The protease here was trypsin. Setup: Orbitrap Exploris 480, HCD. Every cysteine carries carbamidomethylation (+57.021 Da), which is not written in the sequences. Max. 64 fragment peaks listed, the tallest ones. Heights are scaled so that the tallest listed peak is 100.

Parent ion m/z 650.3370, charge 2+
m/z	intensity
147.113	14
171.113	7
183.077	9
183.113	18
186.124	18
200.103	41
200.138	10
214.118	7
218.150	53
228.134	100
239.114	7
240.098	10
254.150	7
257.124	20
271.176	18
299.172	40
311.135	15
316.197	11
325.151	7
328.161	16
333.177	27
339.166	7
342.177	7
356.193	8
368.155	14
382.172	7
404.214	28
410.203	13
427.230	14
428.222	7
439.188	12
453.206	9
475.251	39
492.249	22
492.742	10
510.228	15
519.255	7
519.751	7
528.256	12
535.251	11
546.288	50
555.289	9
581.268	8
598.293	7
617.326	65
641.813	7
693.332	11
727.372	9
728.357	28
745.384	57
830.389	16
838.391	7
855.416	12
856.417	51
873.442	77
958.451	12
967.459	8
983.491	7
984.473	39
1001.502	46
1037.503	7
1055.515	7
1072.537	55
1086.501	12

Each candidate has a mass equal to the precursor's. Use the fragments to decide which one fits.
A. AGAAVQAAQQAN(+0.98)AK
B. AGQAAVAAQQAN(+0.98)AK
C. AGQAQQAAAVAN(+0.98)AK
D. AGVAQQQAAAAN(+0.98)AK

D. Count of matched b and y ions: 5 for A, 6 for B, 6 for C and 15 for D.

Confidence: very high
Peaks accounted for: 147.113 [y1] | 171.113 [int VA] | 200.103 [int AQ] | 200.138 [a3] | 214.118 [int AAA] | 218.150 [y2] | 228.134 [b3] | 257.124 [int QQ] | 271.176 [a4] | 299.172 [b4] | 328.161 [int AQQ] | 333.177 [y3] | 342.177 [int QAAA] | 356.193 [int GVAQ] | 404.214 [y4] | 410.203 [b5-NH3] | 427.230 [b5] | 475.251 [y5] | 492.742 [y10-NH3++] | 528.256 [y11-NH3++] | 546.288 [y6] | 555.289 [b6] | 617.326 [y7] | 728.357 [y8-NH3] | 745.384 [y8] | 856.417 [y9-NH3] | 873.442 [y9] | 984.473 [y10-NH3] | 1001.502 [y10] | 1055.515 [y11-NH3] | 1072.537 [y11]